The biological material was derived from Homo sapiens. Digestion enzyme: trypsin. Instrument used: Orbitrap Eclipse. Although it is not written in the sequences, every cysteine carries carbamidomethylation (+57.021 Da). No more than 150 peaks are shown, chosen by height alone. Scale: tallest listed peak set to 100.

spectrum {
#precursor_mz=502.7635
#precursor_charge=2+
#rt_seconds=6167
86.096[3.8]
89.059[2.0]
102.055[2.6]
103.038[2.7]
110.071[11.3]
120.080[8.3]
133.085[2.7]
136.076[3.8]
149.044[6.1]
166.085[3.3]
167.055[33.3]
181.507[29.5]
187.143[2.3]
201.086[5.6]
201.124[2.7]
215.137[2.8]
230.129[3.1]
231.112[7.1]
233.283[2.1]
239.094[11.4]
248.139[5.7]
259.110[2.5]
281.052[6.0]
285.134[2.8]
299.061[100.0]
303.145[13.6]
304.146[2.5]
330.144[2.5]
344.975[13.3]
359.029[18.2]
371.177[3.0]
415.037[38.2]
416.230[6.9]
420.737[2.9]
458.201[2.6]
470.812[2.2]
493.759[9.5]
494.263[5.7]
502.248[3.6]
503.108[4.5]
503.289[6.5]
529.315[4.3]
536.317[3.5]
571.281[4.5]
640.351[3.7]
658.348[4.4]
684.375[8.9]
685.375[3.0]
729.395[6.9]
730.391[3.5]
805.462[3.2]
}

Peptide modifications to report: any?
None to report.

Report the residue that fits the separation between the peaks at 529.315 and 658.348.
Spacing 129.033 -> glutamate (E), residue mass 129.043.

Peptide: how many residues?
Peptide length = 8 residues.

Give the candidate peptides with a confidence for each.
- QFAEILHF | 0.99

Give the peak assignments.
Imm-L/I 86.096, Imm-E 102.055, Imm-H 110.071, Imm-F 120.080, y1 166.085, a2 248.139, b2-NH3 259.110, y2-H2O 285.134, y2 303.145, y2 isotope 304.146, b3-NH3 330.144, y3 416.230, b4-H2O 458.201, parent-H2O^2 493.759, parent-H2O^2 isotope 494.263, y4 529.315, b5-H2O 571.281, y5-H2O 640.351, y5 658.348, b6-H2O 684.375, b6-H2O isotope 685.375, y6 729.395

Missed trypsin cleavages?
No site was missed.

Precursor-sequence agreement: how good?
The calculated m/z comes out at 502.7636, for an error of -0.3 ppm.

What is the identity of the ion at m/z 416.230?
The peak at m/z 416.230 is y3: the last 3 residues (LHF), charge 1+.